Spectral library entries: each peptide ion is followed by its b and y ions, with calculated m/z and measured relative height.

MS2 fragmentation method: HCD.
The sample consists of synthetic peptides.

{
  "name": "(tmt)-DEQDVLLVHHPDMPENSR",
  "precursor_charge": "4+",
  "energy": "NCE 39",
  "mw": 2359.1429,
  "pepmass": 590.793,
  "mz_values": [175.119, 262.151, 345.197, 376.194, 473.208, 474.240, 505.237, 541.738, 602.298, 610.267, 659.802, 716.344, 717.325, 733.330, 772.886, 814.418, 816.394, 848.357, 929.478, 945.409, 1042.562, 1082.468, 1141.630, 1219.527],
  "intensity_values": [4.0, 2.0, 9.0, 8.0, 3.0, 18.0, 4.0, 9.0, 34.0, 5.0, 3.0, 9.0, 100.0, 35.0, 6.0, 1.0, 21.0, 6.0, 8.0, 55.0, 3.0, 10.0, 2.0, 2.0],
  "assignment": ["y1", "y2", "b1", "y3", "y8²⁺", "b2", "y4", "y9²⁺", "b3", "y10²⁺", "y11²⁺", "y12²⁺", "b4", "y6", "y13²⁺", "b12²⁺", "b5", "y7", "b6", "y8", "b7", "y9", "b8", "y10"]
}

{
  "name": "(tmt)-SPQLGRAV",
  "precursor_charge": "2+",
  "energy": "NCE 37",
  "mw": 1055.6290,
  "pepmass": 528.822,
  "mz_values": [118.086, 189.123, 258.169, 317.202, 345.224, 370.724, 402.246, 414.255, 434.764, 470.282, 515.330, 542.314, 643.389, 655.398, 712.419, 740.441],
  "intensity_values": [8.0, 20.0, 2.0, 88.0, 2.0, 9.0, 8.0, 2.0, 73.0, 13.0, 11.0, 71.0, 8.0, 28.0, 22.0, 100.0],
  "assignment": ["y1", "y2", "y5²⁺", "b1", "y3", "y7²⁺", "y4", "b2", "b6²⁺", "b7²⁺", "y5", "b3", "y6", "b4", "b5", "y7"]
}

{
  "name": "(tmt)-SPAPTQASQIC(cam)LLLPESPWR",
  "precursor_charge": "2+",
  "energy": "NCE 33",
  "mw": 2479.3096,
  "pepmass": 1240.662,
  "mz_values": [175.119, 317.202, 458.251, 485.292, 545.283, 674.326, 683.393, 771.378, 811.451, 882.488, 884.462, 969.520, 997.547, 998.520, 1082.565, 1097.579, 1110.631, 1210.663, 1270.661, 1370.694, 1383.745, 1483.778, 1511.804, 1596.862, 1598.836, 1669.873, 1709.946, 1797.932, 1996.032],
  "intensity_values": [9.0, 59.0, 15.0, 53.0, 43.0, 5.0, 12.0, 100.0, 16.0, 14.0, 28.0, 7.0, 15.0, 10.0, 19.0, 10.0, 7.0, 12.0, 19.0, 6.0, 12.0, 7.0, 6.0, 13.0, 12.0, 9.0, 17.0, 5.0, 8.0],
  "assignment": ["y1", "b1", "y3", "b3", "y4", "y5", "b5", "y6", "b6", "b7", "y7", "b8", "y8", "y17²⁺", "y19²⁺", "b9", "y9", "b10", "y10", "b11", "y11", "b12", "y12", "b13", "y13", "y14", "b14", "y15", "y17"]
}

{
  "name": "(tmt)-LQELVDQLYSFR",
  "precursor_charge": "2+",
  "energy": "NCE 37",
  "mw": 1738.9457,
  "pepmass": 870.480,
  "mz_values": [175.119, 322.187, 343.254, 409.219, 471.313, 572.283, 600.355, 685.367, 713.440, 812.508, 813.425, 927.535, 1027.521, 1055.593, 1140.605, 1168.677, 1269.647, 1331.741, 1397.706, 1418.773],
  "intensity_values": [33.0, 7.0, 45.0, 10.0, 29.0, 7.0, 48.0, 5.0, 42.0, 30.0, 100.0, 64.0, 17.0, 37.0, 23.0, 20.0, 17.0, 7.0, 29.0, 4.0],
  "assignment": ["y1", "y2", "b1", "y3", "b2", "y4", "b3", "y5", "b4", "b5", "y6", "b6", "y8", "b7", "y9", "b8", "y10", "b9", "y11", "b10"]
}

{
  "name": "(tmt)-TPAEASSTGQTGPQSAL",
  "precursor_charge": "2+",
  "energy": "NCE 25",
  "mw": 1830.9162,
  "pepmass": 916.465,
  "mz_values": [290.171, 331.218, 418.230, 499.308, 515.282, 572.304, 628.350, 673.352, 699.387, 786.419, 801.410, 858.432, 873.452, 959.479, 974.499, 1031.521, 1046.511, 1133.543, 1159.579, 1260.627, 1317.648, 1501.713, 1542.760],
  "intensity_values": [2.0, 26.0, 1.0, 10.0, 44.0, 31.0, 20.0, 23.0, 29.0, 34.0, 4.0, 7.0, 25.0, 4.0, 40.0, 23.0, 3.0, 4.0, 100.0, 90.0, 85.0, 3.0, 5.0],
  "assignment": ["y3", "b1", "y4", "b3", "y5", "y6", "b4", "y7", "b5", "b6", "y8", "y9", "b7", "y10", "b8", "b9", "y11", "y12", "b10", "b11", "b12", "y16", "b14"]
}

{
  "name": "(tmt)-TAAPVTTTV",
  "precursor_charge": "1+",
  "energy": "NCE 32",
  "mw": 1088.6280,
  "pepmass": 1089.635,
  "mz_values": [219.134, 331.218, 402.255, 421.229, 473.292, 570.345, 617.350, 669.413, 688.388, 770.461, 871.509, 972.556],
  "intensity_values": [3.0, 15.0, 45.0, 2.0, 100.0, 10.0, 12.0, 30.0, 3.0, 18.0, 11.0, 6.0],
  "assignment": ["y2", "b1", "b2", "y4", "b3", "b4", "y6", "b5", "y7", "b6", "b7", "b8"]
}

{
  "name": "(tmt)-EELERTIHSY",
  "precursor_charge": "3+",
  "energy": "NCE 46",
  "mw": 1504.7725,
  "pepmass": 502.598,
  "mz_values": [182.081, 269.113, 359.213, 406.172, 443.745, 488.255, 494.269, 550.811, 601.339, 619.341, 730.382, 886.483, 987.531],
  "intensity_values": [58.0, 13.0, 34.0, 3.0, 100.0, 69.0, 41.0, 7.0, 38.0, 2.0, 33.0, 2.0, 2.0],
  "assignment": ["y1", "y2", "b1", "y3", "b5²⁺", "b2", "b6²⁺", "b7²⁺", "b3", "b8²⁺", "b4", "b5", "b6"]
}

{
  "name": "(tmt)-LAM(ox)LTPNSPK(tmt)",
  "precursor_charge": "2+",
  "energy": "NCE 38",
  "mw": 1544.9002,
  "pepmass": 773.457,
  "mz_values": [343.254, 376.276, 414.291, 473.328, 560.361, 561.327, 674.411, 771.456, 775.459, 872.511, 985.588],
  "intensity_values": [51.0, 26.0, 42.0, 82.0, 23.0, 17.0, 20.0, 100.0, 12.0, 16.0, 6.0],
  "assignment": ["b1", "y1", "b2", "y2", "y3", "b3", "b4", "y5", "b5", "b6", "y7"]
}

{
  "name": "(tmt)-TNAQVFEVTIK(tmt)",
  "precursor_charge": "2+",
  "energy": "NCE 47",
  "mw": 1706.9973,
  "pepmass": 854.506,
  "mz_values": [331.218, 376.276, 445.261, 489.360, 516.298, 590.407, 644.357, 689.476, 743.425, 818.518, 890.493, 965.587, 1019.536],
  "intensity_values": [60.0, 63.0, 80.0, 17.0, 67.0, 18.0, 100.0, 6.0, 29.0, 2.0, 14.0, 2.0, 11.0],
  "assignment": ["b1", "y1", "b2", "y2", "b3", "y3", "b4", "y4", "b5", "y5", "b6", "y6", "b7"]
}

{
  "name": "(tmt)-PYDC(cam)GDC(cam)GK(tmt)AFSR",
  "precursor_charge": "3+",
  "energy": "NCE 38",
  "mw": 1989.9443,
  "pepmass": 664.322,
  "mz_values": [175.119, 262.151, 409.219, 419.261, 447.772, 480.257, 490.286, 527.787, 585.300, 605.313, 613.811, 693.826, 751.340, 756.355, 791.873, 822.365, 832.872, 865.408, 894.536, 908.924, 937.392, 1054.567, 1154.444, 1226.615, 1386.646, 1501.672],
  "intensity_values": [28.0, 6.0, 5.0, 2.0, 5.0, 8.0, 15.0, 100.0, 3.0, 62.0, 6.0, 70.0, 8.0, 15.0, 14.0, 5.0, 5.0, 8.0, 2.0, 18.0, 35.0, 6.0, 1.0, 2.0, 2.0, 2.0],
  "assignment": ["y1", "y2", "y3", "y5²⁺", "y6²⁺", "y4", "b2", "y7²⁺", "y8²⁺", "b3", "y9²⁺", "y10²⁺", "y11²⁺", "b9²⁺", "b10²⁺", "b5", "y12²⁺", "b11²⁺", "y6", "b12²⁺", "b6", "y7", "b8", "y9", "y10", "y11"]
}